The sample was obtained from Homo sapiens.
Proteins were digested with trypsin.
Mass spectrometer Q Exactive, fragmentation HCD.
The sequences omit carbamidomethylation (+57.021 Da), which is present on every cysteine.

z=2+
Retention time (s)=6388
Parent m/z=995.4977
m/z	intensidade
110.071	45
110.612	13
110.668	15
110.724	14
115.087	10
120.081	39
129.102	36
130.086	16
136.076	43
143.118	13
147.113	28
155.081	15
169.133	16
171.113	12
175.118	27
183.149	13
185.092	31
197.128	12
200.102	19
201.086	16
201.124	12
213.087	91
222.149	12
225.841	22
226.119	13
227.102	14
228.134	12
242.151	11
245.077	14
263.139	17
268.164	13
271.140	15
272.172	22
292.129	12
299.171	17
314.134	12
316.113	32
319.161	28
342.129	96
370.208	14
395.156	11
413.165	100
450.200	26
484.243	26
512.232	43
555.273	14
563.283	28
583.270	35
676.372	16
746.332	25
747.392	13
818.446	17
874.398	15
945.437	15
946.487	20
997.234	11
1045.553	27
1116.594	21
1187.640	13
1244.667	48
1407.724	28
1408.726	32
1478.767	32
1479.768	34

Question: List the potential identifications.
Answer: PDEAVAYGAAVQAAILMGDK
Confidence in the match: 0.99

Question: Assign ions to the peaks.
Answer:
y(1)-H2O	129.102
y(1)-NH3	130.086
imm(Y)	136.076
int. AV-CO	143.118
y(1)	147.113
int. AV	171.113
a(2)	185.092
int. QA	200.102
int. EA	201.086
b(2)	213.087
int. VQ	228.134
int. AVA	242.151
int. DE	245.077
int. QAA	271.140
int. AYG	292.129
int. AVQ	299.171
a(3)	314.134
int. DEA	316.113
y(3)	319.161
b(3)	342.129
int. AAVQ	370.208
b(4)-H2O	395.156
b(4)	413.165
y(4)	450.200
b(5)	512.232
a(6)	555.273
y(5)	563.283
b(6)	583.270
y(6)	676.372
b(7)	746.332
y(8)	818.446
b(9)	874.398
b(10)	945.437
y(9)	946.487
y(10)	1045.553
y(11)	1116.594
y(12)	1187.640
y(13)	1244.667
y(14)	1407.724
y(14) iso1	1408.726
y(15)	1478.767
y(15) iso1	1479.768

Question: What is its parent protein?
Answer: Heat shock 70 kDa protein 1-like (HSPA1L, P34931), residues 367 to 386 (not unique: other genes encoding it, 1).

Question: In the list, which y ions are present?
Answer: y1, y3, y4, y5, y6, y8, y9, y10, y11, y12, y13, y14 and y15.

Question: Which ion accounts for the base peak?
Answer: The signal at m/z 413.165 corresponds to b(4), namely the first 4 residues (PDEA), charge 1+.